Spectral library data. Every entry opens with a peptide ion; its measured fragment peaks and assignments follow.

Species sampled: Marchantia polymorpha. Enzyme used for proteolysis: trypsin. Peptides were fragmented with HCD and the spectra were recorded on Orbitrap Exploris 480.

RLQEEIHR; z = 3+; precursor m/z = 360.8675
126.005 / 145
130.097 / 157
145.690 / 155
156.592 / 243 "y2++"
157.108 / 256 "y1-H2O"
173.225 / 144
175.110 / 209
175.118 / 953 "y1"
214.256 / 147
221.890 / 166
241.428 / 143
248.115 / 172
270.192 / 622 "b2"
287.218 / 327
304.135 / 169
305.614 / 227
312.177 / 999 "y2"
328.617 / 221
335.039 / 165
349.188 / 172
398.251 / 650 "b3"
425.259 / 720 "y3"
448.441 / 163
456.376 / 161
499.296 / 247 "a4"
510.264 / 169 "b4-NH3"
510.927 / 154
527.291 / 744 "b4"
554.304 / 323 "y4"
585.279 / 160
589.988 / 168
628.341 / 239 "a5"
639.311 / 179 "b5-NH3"
656.337 / 408 "b5"
Match confidence: 99%

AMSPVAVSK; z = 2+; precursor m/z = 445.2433
127.086 / 999
129.102 / 82 "y1-H2O"
130.086 / 38 "y1-NH3"
136.075 / 46
139.086 / 21
143.118 / 22 "VA-CO internal"
146.063 / 16
147.113 / 83 "y1"
155.082 / 31
157.097 / 81 "SP-CO internal"
167.081 / 21 "SP-H2O internal"
167.118 / 14
169.133 / 90 "PV-CO internal"
171.112 / 27 "VA internal"
175.090 / 752 "a2"
185.092 / 65 "SP internal"
186.058 / 19
187.071 / 10
187.144 / 119
191.085 / 30 "MS-CO internal"
197.128 / 74 "PV internal"
203.084 / 304 "b2"
216.134 / 49 "y2-H2O"
219.079 / 41 "MS internal"
234.144 / 183 "y2"
238.154 / 10
244.166 / 17
258.144 / 22 "AVS internal"
266.150 / 72 "SPV-H2O internal"
268.165 / 183 "PVA internal"
272.106 / 12 "b3-H2O"
284.160 / 104 "SPV internal"
290.116 / 51 "b3"
299.681 / 29
300.689 / 283 "y6++"
327.202 / 25
333.212 / 115 "y3"
335.200 / 75 "y7-H2O++"
337.186 / 36
339.238 / 60
344.205 / 33 "y7++"
355.197 / 285 "SPVA internal"
365.181 / 14
367.233 / 68 "PVAV internal"
386.238 / 13 "y4-H2O"
400.719 / 17 "y8-H2O++"
404.250 / 265 "y4"
426.270 / 57
436.255 / 30
454.265 / 160 "PVAVS internal"
472.278 / 12
503.318 / 136 "y5"
513.302 / 19
523.286 / 19
541.297 / 28
559.324 / 11
598.355 / 17
600.370 / 309 "y6"
669.393 / 35 "y7-H2O"
673.351 / 25
674.353 / 78
687.402 / 385 "y7"
697.386 / 38
818.439 / 20 "y8"
Match confidence: 99%

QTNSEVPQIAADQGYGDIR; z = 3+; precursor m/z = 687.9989
120.081 / 50
129.054 / 62
129.065 / 46
129.102 / 63
130.086 / 57
131.070 / 163
133.060 / 82
136.076 / 99 "imm. Y"
143.081 / 45 "AA internal"
149.080 / 89
155.081 / 57
159.091 / 74
175.119 / 269 "y1"
185.128 / 69 "IA internal"
198.124 / 133 "PQ-CO internal"
199.071 / 69
202.081 / 62 "NS internal"
212.102 / 45 "b2-H2O"
213.086 / 62 "b2-NH3"
226.118 / 901 "PQ internal"
228.133 / 76
230.113 / 87 "b2"
244.092 / 114 "DQ internal"
258.108 / 44 "AAD internal"
283.101 / 59
288.203 / 999 "y2"
297.154 / 44
316.149 / 44 "SEV internal"
327.129 / 53 "b3-NH3"
331.123 / 69 "NSE internal"
339.202 / 188 "PQI internal"
396.150 / 153
410.238 / 101 "PQIA internal"
414.160 / 111 "b4-NH3"
442.709 / 53
460.249 / 152 "y4"
481.277 / 59 "PQIAA internal"
499.249 / 70
525.192 / 166
531.240 / 77
542.220 / 188 "b5-H2O"
543.202 / 119 "b5-NH3"
560.231 / 187 "b5"
596.301 / 77 "PQIAAD internal"
623.318 / 140 "y5"
624.260 / 96
625.252 / 43
630.792 / 115
639.797 / 62
641.288 / 471 "b6-H2O"
642.277 / 273 "b6-NH3"
659.298 / 540 "b6"
680.335 / 677 "y6"
756.348 / 45 "b7"
791.366 / 207 "y7-NH3"
808.395 / 411 "y7"
860.451 / 61
866.400 / 154 "b8-H2O"
884.410 / 329 "b8"
923.421 / 497 "y8"
994.457 / 632 "y9"
1065.494 / 645 "y10"
1178.575 / 242 "y11"
1306.633 / 50 "y12"
Match confidence: 99%

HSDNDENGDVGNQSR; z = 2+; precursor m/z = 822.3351
127.464 / 174
146.626 / 216
167.253 / 209
205.536 / 182
215.000 / 182
225.098 / 630 "b2"
284.750 / 172
309.696 / 219
437.229 / 219
561.273 / 267 "y5"
569.195 / 312 "b5"
660.342 / 999 "y6"
788.341 / 233
813.331 / 971 "prec-H2O++"
832.384 / 393 "y8"
946.432 / 216 "y9"
984.324 / 274 "b9"
1075.470 / 405 "y10"
1261.164 / 205
1287.521 / 206 "y12-NH3"
1304.549 / 304 "y12"
1419.574 / 426 "y13"
1473.365 / 205
1489.572 / 281 "y14-NH3"
1506.594 / 988 "y14"
1517.590 / 224
Match confidence: 99%

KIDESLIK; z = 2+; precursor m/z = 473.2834
129.066 / 41
129.102 / 999 "y1-H2O"
130.086 / 409 "y1-NH3"
147.113 / 457 "y1"
175.119 / 65
183.076 / 36
197.128 / 138
197.164 / 216
200.103 / 58
201.123 / 47 "SL internal"
213.087 / 29
214.191 / 54 "a2"
217.082 / 21 "ES internal"
224.176 / 36 "b2-H2O"
225.160 / 37 "b2-NH3"
229.118 / 30 "ID internal"
241.081 / 23
242.187 / 53 "b2"
245.077 / 43 "DE internal"
260.196 / 205 "y2"
290.146 / 53
312.155 / 30 "ESL-H2O internal"
314.098 / 107 "DES-H2O internal"
315.130 / 23
330.167 / 27 "ESL internal"
332.108 / 129 "DES internal"
357.213 / 43 "b3"
358.161 / 38 "IDE internal"
373.281 / 32 "y3"
403.230 / 30
411.222 / 22
417.197 / 22
427.182 / 221
445.192 / 190 "IDES internal"
460.312 / 90 "y4"
464.770 / 136 "prec-NH3++"
490.259 / 71
512.270 / 26
530.281 / 66
538.251 / 35
540.265 / 48
555.276 / 34 "b5-H2O"
556.259 / 52 "b5-NH3"
558.276 / 97
573.286 / 73 "b5"
574.321 / 69
589.355 / 94 "y5"
605.288 / 32
632.359 / 34
640.366 / 32
641.351 / 22
651.333 / 60
658.376 / 85 "a6"
668.360 / 63 "b6-H2O"
669.349 / 48 "b6-NH3"
686.371 / 194 "b6"
704.381 / 475 "y6"
704.459 / 23
721.318 / 35
745.444 / 26
771.460 / 45 "a7"
799.455 / 59 "b7"
817.465 / 405 "y7"
827.450 / 22
Match confidence: 99%